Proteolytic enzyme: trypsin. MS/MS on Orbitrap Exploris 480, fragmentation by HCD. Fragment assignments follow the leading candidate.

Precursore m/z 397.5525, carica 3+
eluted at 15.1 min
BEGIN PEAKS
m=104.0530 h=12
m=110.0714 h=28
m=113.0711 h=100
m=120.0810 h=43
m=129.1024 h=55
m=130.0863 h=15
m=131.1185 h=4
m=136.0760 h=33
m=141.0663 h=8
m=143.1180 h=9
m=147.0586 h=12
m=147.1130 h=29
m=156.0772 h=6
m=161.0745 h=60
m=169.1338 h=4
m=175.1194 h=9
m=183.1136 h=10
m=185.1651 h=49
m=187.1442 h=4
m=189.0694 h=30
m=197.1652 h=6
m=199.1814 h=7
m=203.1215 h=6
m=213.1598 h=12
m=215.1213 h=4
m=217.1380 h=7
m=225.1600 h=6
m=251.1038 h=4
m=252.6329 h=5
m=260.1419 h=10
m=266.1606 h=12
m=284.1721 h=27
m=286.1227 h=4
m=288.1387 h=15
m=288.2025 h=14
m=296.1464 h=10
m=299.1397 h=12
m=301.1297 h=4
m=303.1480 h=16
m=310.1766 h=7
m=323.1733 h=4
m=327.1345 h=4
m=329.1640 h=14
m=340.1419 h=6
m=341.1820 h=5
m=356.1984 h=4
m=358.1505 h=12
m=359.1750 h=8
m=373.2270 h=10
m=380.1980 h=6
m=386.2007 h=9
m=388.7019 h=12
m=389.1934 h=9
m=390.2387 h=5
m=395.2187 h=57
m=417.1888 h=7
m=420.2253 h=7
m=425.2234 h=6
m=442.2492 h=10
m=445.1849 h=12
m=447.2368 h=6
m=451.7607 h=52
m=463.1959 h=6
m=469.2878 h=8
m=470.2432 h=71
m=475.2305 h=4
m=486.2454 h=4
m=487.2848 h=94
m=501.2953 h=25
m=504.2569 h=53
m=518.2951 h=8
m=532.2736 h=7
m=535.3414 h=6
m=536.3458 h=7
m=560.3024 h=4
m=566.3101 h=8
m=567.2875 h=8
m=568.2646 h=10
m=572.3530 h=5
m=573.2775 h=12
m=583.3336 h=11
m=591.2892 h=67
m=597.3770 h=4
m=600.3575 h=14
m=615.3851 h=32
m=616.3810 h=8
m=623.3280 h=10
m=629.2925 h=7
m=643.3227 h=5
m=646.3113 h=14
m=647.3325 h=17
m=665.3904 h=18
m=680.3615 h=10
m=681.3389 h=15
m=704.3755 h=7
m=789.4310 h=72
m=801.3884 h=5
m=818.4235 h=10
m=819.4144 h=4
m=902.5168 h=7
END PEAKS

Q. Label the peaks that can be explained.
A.
m/z 104.05: imm. M
m/z 110.07: imm. H
m/z 129.10: y1-H2O+
m/z 130.09: y1-NH3+
m/z 136.08: imm. Y
m/z 147.11: y1+
m/z 225.16: b2-NH3+
m/z 252.63: y4++
m/z 266.16: y2-H2O+
m/z 284.17: y2+
m/z 296.15: y5++
m/z 356.20: b3-NH3+
m/z 358.15: internal-GYH
m/z 359.18: internal-LMN
m/z 373.23: b3+
m/z 445.18: internal-SGYH
m/z 447.24: y3+
m/z 470.24: b4-NH3+
m/z 475.23: y8++
m/z 486.25: y4-H2O+
m/z 504.26: y4+
m/z 573.28: y5-H2O+
m/z 583.33: b5-NH3+
m/z 591.29: y5+
m/z 600.36: b5+
m/z 704.38: y6+
m/z 801.39: y7-NH3+
m/z 818.42: y7+

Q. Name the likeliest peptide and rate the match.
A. KLMNLSGYHK (0.99)